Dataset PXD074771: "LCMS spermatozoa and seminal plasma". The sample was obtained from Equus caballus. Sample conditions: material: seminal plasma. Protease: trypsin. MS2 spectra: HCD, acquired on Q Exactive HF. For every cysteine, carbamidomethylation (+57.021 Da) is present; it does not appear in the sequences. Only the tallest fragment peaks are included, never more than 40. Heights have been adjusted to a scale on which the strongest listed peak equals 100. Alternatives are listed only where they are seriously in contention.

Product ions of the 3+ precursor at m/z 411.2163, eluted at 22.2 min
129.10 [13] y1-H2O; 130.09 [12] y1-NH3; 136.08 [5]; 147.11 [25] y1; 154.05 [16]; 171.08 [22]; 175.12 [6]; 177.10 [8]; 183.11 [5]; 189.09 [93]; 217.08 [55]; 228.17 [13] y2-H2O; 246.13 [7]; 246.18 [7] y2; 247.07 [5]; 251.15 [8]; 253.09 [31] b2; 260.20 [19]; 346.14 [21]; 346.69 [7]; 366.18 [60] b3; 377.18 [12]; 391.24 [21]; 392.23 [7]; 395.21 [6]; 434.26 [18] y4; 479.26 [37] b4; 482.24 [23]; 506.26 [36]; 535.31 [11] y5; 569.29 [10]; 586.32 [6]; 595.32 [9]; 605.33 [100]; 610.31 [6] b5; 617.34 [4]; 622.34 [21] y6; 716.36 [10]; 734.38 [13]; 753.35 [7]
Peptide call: DHLLMSTSTVK
Estimated probability: 0.99
Modifications: none
Monoisotopic mass: 1230.6278 Da
Precursor error: -0.6 ppm
Bond coverage: 8 of 10
From protein: Lipocalin 15 (LCN15, A0A9L0RF79)
Organism: Equus caballus
Neutral mass: 1230.627 Da
Order taken from the database: D1-H2, S8-T9
Another precursor seems to contribute: SEVDMLK, charge 2, m/z 411.21; its peaks: 217.08 [b2], 260.20 [y2], 391.24 [y3], 506.26 [y4], 605.33 [y5], 734.38 [y6]